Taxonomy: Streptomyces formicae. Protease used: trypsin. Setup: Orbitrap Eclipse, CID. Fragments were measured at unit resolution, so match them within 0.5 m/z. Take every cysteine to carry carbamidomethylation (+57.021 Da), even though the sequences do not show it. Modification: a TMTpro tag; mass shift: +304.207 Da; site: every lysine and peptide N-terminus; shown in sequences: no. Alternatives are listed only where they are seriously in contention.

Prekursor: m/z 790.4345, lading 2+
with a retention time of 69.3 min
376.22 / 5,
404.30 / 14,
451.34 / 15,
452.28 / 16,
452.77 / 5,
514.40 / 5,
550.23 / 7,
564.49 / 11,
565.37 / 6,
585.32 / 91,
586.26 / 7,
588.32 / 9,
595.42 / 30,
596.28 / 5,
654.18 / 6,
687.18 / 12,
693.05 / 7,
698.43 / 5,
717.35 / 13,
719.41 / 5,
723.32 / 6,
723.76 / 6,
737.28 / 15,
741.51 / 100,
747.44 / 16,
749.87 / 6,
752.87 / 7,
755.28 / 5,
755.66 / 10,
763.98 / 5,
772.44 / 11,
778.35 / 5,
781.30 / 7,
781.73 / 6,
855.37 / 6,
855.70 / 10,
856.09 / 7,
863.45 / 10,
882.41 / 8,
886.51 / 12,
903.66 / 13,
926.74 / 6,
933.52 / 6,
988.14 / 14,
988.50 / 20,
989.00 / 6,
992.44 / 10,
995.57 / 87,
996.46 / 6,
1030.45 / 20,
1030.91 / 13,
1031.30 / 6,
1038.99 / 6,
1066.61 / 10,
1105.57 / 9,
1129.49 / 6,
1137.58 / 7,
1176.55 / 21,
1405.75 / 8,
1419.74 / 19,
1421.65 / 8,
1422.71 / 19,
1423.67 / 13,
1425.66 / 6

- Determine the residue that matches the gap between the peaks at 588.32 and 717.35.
  The gap is 129.03, which matches glutamate (E), residue mass 129.04.

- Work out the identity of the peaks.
  514.40 → y4
585.32 → y5 +A
863.45 → y7 +YD
992.44 → y8 +E
1105.57 → y9 +L
1176.55 → y10 +A
404.30 → b1 +V
588.32 → b3 +AL
717.35 → b4 +E
995.57 → b6 +YD
1066.61 → b7 +A
1405.75 → b10 +PIE
376.22 → a1
586.26 → y5 isotope
996.46 → b6 isotope

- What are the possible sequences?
  VALEYDAPIER
Confidence in the match: almost certain
Other contenders: n/a

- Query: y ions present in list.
  y4, y5, y7, y8, y9 and y10.

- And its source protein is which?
  ATP-grasp domain-containing protein (KY5_4565, A0A291QDP5), residues 317 to 327.

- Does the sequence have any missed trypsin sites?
  None were missed.